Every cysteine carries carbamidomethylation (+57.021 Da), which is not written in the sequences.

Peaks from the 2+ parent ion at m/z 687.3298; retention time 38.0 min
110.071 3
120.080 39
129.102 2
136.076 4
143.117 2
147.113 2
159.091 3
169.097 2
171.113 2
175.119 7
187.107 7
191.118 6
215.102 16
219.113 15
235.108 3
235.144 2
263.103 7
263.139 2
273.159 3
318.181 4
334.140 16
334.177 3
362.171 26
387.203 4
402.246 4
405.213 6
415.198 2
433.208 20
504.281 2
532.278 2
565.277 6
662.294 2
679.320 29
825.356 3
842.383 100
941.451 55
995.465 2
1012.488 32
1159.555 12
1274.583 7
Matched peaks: y1 (175.119), y4 (402.246), y5 (565.277), y6 (679.320), y7 (842.383), y8 (941.451), y9 (1012.488), y10 (1159.555), y11 (1274.583), b2 (215.102), b3 (362.171), b4 (433.208), b5 (532.278), y6-NH3 (662.294), y7-NH3 (825.356), y9-NH3 (995.465), b4-H2O (415.198), a2 (187.107), a3 (334.177), a4 (405.213), a5 (504.281), internal AV-CO (143.117), internal AV (171.113), internal FA-CO (191.118), internal FA (219.113), internal DF-CO (235.108), internal VY-CO (235.144), internal DF (263.103), internal VY (263.139), internal FAV (318.181), internal DFA (334.140), imm(F) (120.080), imm(Y) (136.076)
Best match: VDFAVYNM(diox)GGIR (fairly high, 90%)
Chemical formula: C60H92N16O19S | Bond coverage: 9 of 11 | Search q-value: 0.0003 | Neutral mass: 1372.645 Da | Residues whose order the peaks leave open: G9-I11

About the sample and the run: Sample organism: Prevotella intermedia ATCC 25611 = DSM 20706. Experimental condition: strain: ATCC 25611. The digesting enzyme was trypsin. Spectrometer: Orbitrap Fusion Lumos.